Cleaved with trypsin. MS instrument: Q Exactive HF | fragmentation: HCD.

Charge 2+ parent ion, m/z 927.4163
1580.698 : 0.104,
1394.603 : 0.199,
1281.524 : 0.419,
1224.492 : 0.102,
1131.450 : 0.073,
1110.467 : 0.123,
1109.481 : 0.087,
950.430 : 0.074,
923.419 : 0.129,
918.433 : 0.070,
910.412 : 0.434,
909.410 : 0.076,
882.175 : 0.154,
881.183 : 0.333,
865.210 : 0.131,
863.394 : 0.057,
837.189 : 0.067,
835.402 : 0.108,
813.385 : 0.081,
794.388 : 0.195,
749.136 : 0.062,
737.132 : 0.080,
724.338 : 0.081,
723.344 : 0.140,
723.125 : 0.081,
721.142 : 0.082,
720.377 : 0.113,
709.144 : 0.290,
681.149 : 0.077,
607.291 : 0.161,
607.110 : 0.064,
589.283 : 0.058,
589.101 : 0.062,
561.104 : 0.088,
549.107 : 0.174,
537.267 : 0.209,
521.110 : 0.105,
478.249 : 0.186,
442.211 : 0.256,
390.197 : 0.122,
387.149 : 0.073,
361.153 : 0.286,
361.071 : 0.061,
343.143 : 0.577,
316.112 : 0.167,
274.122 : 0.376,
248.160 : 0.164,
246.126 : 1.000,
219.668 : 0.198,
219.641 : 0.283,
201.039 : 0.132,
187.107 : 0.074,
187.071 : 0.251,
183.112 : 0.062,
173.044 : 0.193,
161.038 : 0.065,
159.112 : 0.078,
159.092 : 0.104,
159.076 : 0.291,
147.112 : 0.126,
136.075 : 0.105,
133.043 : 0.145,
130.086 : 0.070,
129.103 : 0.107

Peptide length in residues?
16 amino acid residues.

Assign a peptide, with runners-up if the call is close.
C(+57.02)ISVLGNC(+57.02)DDIETETK
ID confidence: very high, 99%
Not ruled out: n/a

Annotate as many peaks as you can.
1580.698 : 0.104 [y14],
1394.603 : 0.199 [y12],
1281.524 : 0.419 [y11],
1224.492 : 0.102 [y10],
1131.450 : 0.073 [?],
1110.467 : 0.123 [y9],
1109.481 : 0.087 [?],
950.430 : 0.074 [y8],
923.419 : 0.129 [?],
918.433 : 0.070 [?],
910.412 : 0.434 [?],
909.410 : 0.076 [?],
882.175 : 0.154 [?],
881.183 : 0.333 [?],
865.210 : 0.131 [?],
863.394 : 0.057 [?],
837.189 : 0.067 [?],
835.402 : 0.108 [y7],
813.385 : 0.081 [?],
794.388 : 0.195 [?],
749.136 : 0.062 [?],
737.132 : 0.080 [?],
724.338 : 0.081 [?],
723.344 : 0.140 [?],
723.125 : 0.081 [?],
721.142 : 0.082 [?],
720.377 : 0.113 [y6],
709.144 : 0.290 [?],
681.149 : 0.077 [?],
607.291 : 0.161 [y5],
607.110 : 0.064 [?],
589.283 : 0.058 [y5-H2O],
589.101 : 0.062 [?],
561.104 : 0.088 [?],
549.107 : 0.174 [?],
537.267 : 0.209 [?],
521.110 : 0.105 [?],
478.249 : 0.186 [y4],
442.211 : 0.256 [b4-H2O],
390.197 : 0.122 [?],
387.149 : 0.073 [?],
361.153 : 0.286 [b3],
361.071 : 0.061 [?],
343.143 : 0.577 [b3-H2O],
316.112 : 0.167 [?],
274.122 : 0.376 [b2],
248.160 : 0.164 [y2],
246.126 : 1.000 [a2],
219.668 : 0.198 [?],
219.641 : 0.283 [?],
201.039 : 0.132 [?],
187.107 : 0.074 [int(SV)],
187.071 : 0.251 [?],
183.112 : 0.062 [?],
173.044 : 0.193 [?],
161.038 : 0.065 [?],
159.112 : 0.078 [int(SV-CO)],
159.092 : 0.104 [?],
159.076 : 0.291 [?],
147.112 : 0.126 [y1],
136.075 : 0.105 [?],
133.043 : 0.145 [a1],
130.086 : 0.070 [y1-NH3],
129.103 : 0.107 [y1-H2O]

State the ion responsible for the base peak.
The identity of the m/z 246.126 peak is a2: the first 2 residues (CI), charge 1+, minus CO.

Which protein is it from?
Exosome complex exonuclease RRP44 (PF3D7_1359300, Q8IDB6), residues 544 to 559.

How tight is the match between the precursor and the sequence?
The expected m/z is 927.4164, making the error -0.1 ppm.